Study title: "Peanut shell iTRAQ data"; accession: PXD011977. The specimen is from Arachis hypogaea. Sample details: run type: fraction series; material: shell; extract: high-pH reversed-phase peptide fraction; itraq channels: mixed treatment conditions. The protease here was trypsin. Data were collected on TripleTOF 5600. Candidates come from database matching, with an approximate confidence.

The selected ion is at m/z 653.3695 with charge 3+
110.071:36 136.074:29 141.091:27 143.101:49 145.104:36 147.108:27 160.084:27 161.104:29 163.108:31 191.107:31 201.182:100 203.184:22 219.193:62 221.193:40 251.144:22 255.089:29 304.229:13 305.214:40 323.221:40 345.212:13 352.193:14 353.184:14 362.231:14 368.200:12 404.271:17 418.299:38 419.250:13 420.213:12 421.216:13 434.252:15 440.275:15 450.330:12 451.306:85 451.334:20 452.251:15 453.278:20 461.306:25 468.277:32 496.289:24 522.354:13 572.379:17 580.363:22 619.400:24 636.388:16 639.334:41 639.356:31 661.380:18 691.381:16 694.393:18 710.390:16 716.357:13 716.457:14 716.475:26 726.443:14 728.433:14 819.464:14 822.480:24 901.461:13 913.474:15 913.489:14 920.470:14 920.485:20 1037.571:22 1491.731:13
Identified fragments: 580.36: y2 +EK[iTRAQ8plex], 822.48: y4 +LE, 468.28: b1 +[iTRAQ8plex]-Y, 639.33: b3 +GN, 1037.57: b7, 691.38: y3-H2O, 920.49: b6-H2O, 440.28: a1, 136.07: immonium Y, 305.21: whole tag
Possible sequences:
- [iTRAQ8plex]-YGNPTTVVLEEK[iTRAQ8plex] (prob. 0.90)
Modified residues: an iTRAQ 8-plex tag on the N-terminus and an iTRAQ 8-plex tag on K12 | Elemental formula: C74[13C]14H144N20[15N]2O27 | Monoisotopic mass: 1957.0982 Da | Backbone bonds with an ion: 5 of 11 | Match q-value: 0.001 | Precursor neutral mass: 1957.087 Da